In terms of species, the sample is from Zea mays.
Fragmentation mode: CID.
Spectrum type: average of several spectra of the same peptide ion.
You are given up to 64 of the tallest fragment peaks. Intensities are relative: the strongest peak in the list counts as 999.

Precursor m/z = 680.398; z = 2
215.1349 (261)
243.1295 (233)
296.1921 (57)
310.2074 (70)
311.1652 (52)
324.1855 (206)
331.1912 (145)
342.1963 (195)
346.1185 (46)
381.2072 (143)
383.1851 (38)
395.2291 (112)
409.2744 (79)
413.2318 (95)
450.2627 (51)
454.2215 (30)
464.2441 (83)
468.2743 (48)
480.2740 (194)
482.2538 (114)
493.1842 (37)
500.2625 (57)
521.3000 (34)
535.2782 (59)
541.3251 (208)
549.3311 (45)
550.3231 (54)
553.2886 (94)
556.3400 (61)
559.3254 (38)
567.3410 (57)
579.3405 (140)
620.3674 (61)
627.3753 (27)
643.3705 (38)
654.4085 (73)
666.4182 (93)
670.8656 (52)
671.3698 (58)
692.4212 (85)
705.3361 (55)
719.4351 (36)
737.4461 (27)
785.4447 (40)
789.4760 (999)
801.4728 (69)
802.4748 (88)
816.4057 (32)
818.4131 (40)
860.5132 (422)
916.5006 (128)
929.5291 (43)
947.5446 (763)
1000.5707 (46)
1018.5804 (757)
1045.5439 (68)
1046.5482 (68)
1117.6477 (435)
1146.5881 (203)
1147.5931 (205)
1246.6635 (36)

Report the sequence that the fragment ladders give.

The 2+ precursor ion, m/z 680.398, has neutral mass 1358.781 Da.

Starting from water plus a proton (19.018), the y series reads from the C-terminus:
y 381.2072: +362.1894 = a gap that this step does not resolve
y 480.2740: +99.0668 = V
y 579.3405: +99.0665 = V
y 692.4212: +113.0807 = L/I
y 789.4760: +97.0548 = P
y 860.5132: +71.0372 = A
y 947.5446: +87.0314 = S
y 1018.5804: +71.0358 = A
y 1117.6477: +99.0673 = V
The last y ion falls 242.14 short of MH+, which corresponds to a mass that would fit E + L/I, or K + N

b series, N-terminal residue first, counted from a proton (1.007):
b2 243.1295: +242.1222 = a mass that would fit E + L/I, or K + N
b3 342.1963: +99.0668 = V
b4 413.2318: +71.0355 = A
b5 500.2625: +87.0307 = S

Partial sequence: (242.1222 Da)VASAPLVV(362.1894 Da). L stands for leucine or isoleucine, which have the same mass.

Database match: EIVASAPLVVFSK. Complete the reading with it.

242.1222 Da is EI, whose residues add up to 242.127.
362.1894 Da is FSK, whose residues add up to 362.195.
Calculated mass 1358.781 Da; observed 1358.781 Da.

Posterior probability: 0.99
Peak assignments:
215.1349,a2
243.1295,b2
310.2074,internal PLV
324.1855,b3-H2O
342.1963,b3
381.2072,y3
395.2291,b4-H2O
409.2744,internal PLVV
413.2318,b4
480.2740,y4
482.2538,b5-H2O
500.2625,b5
550.3231,y11-H2O^2
553.2886,b6-H2O
556.3400,internal PLVVF
559.3254,y11^2
579.3405,y5
643.3705,internal PLVVFS
692.4212,y6
789.4760,y7
860.5132,y8
929.5291,y9-H2O
947.5446,y9
1000.5707,y10-H2O
1018.5804,y10
1117.6477,y11